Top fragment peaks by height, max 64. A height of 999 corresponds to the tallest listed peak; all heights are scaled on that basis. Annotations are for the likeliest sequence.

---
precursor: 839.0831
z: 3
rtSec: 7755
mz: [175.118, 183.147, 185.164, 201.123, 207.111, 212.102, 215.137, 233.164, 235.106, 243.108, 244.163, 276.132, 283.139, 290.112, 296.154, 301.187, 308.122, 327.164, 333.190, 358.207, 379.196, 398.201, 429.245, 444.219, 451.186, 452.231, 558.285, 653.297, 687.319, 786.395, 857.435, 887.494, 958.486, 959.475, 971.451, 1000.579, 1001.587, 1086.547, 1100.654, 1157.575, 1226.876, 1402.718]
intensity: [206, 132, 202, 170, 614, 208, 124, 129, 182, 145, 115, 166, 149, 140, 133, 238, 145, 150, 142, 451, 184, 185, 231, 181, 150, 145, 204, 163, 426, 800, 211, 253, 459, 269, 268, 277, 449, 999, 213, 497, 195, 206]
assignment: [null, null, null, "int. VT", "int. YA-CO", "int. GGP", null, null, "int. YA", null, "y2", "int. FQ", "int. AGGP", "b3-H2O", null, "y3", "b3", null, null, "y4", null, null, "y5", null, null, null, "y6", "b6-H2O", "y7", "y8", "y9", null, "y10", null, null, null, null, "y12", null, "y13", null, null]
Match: YSGVTYADLFQLAGATAVEEAGGPK
Estimated probability: 99%
Modifications: none
Theoretical neutral mass: 2514.2278 Da
Error: -0.1 ppm
Intensity explained: 60%
Bonds covered: 12 of 24
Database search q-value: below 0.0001
Source protein: L-ascorbate peroxidase (LOC100802238, I1JZ45)
Taxon: Glycine max
Neutral mass: 2514.227 Da

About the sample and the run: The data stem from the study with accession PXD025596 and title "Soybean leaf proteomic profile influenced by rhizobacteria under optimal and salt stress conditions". This one is from Glycine max. Digestion was done with trypsin. The instrument used was Q Exactive HF.